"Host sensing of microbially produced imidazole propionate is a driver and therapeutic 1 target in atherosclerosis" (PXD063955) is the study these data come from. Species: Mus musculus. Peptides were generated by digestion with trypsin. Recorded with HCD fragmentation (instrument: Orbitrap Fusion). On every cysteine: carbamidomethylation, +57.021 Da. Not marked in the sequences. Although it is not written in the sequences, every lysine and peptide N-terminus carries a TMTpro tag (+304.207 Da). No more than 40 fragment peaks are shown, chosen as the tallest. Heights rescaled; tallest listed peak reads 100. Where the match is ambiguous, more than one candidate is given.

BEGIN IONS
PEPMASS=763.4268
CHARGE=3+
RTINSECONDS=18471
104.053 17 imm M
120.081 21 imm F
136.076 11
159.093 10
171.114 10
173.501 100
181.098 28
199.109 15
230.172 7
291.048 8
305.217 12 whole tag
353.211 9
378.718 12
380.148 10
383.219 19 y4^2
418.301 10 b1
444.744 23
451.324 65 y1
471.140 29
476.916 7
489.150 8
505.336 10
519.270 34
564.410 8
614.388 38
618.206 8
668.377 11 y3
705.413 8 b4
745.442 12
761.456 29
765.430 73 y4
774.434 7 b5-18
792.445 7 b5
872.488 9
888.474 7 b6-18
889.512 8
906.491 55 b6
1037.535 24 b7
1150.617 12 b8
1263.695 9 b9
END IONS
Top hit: IADTSNMLLFIPGCK
Chance of being right: 99%
Chemical formula: C90[13C]14H172N20[15N]4O28S2
Calculated mass: 2287.2565 Da
Error: +0.9 ppm
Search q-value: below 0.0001
Order not fixed by the main ion series: A2-T4, F10-I11, G13-C14